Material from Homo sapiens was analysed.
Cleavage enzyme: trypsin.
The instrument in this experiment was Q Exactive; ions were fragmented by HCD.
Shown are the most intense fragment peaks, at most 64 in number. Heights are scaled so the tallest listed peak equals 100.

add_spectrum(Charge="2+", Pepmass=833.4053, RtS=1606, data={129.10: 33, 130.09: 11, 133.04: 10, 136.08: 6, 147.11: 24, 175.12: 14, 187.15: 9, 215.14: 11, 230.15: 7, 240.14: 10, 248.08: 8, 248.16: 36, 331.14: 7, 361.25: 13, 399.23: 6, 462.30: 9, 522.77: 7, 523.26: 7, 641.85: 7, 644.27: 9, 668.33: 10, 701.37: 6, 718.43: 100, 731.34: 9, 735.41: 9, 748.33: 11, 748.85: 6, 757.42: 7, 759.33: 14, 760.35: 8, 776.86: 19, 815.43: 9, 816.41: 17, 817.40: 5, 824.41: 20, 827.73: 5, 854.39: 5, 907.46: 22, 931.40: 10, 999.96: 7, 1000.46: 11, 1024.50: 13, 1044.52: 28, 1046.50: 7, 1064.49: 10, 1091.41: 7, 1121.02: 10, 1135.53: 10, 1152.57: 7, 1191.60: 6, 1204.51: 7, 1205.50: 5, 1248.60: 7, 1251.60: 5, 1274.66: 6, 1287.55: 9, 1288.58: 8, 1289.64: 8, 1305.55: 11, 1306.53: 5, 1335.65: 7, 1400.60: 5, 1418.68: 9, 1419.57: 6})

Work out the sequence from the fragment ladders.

Taking the precursor at m/z 833.4053 with its charge of 2+, we get a neutral mass of 1664.796 Da.

y series, reading in from the C-terminus, initial value water plus a proton (19.018):
y1 147.11: +128.09 = K
y2 248.16: +101.05 = T
y3 361.25: +113.09 = L/I
y4 462.30: +101.05 = T
y6 735.41: +273.11 = a gap, perhaps C(+57.02) + L/I, or S + W
y8 907.46: +172.05 = a gap, perhaps D + G
y9 1044.52: +137.06 = H
y10 1191.60: +147.08 = F
y11 1248.60: +57.00 = G
Whole peptide (MH+) minus the last y ion: 417.20 = a gap of unknown composition

b fragments, read from the N-terminus, starting with one proton (1.007):
b 331.14: +330.13 = a gap of unknown composition
b 759.33: +428.19 = a gap of unknown composition
b 1091.41: +332.08 = a gap of unknown composition
b 1204.51: +113.10 = L/I
b 1305.55: +101.04 = T
From the final b ion to the whole peptide (MH+ minus water): 342.24 = a gap of unknown composition

The complement of y 1248.60 lies 87.07 from b 331.14: S
The complement of y 735.41 lies 160.01 from b 1091.41: C(+57.02)

Reading, N- to C-terminus: {330.13}SGFH{172.05}C(cam)LTLTK (unresolved stretches are given as masses). Each L may be isoleucine.

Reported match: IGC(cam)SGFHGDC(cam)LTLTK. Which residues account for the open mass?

IGC(cam) accounts for the 330.13 gap (calc. 330.136).
GD accounts for the 172.05 gap (calc. 172.048).
Total: 1664.765 Da calculated, 1664.796 Da from the precursor.

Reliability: confident, 99%
Fragment matches: 248.16 y(2), 129.10 y(1)-H2O, 1044.52 y(9), 147.11 y(1), 907.46 y(8), 776.86 y(14)++, 759.33 b(7), 361.25 y(3), 1305.55 b(12), 748.33 y(13)++, 130.09 y(1)-NH3, 133.04 C(cam) immonium, 668.33 y(12)++, 462.30 y(4), 644.27 b(12)-H2O++, 1287.55 b(12)-H2O, 735.41 y(6), 731.34 a(7), 760.35 b(14)++, 1091.41 b(10), 331.14 b(3), 1248.60 y(11), 230.15 y(2)-H2O, 523.26 y(9)++ 13C, 1204.51 b(11), 522.77 y(9)++, 1335.65 y(12), 1191.60 y(10), 1400.60 b(13)-H2O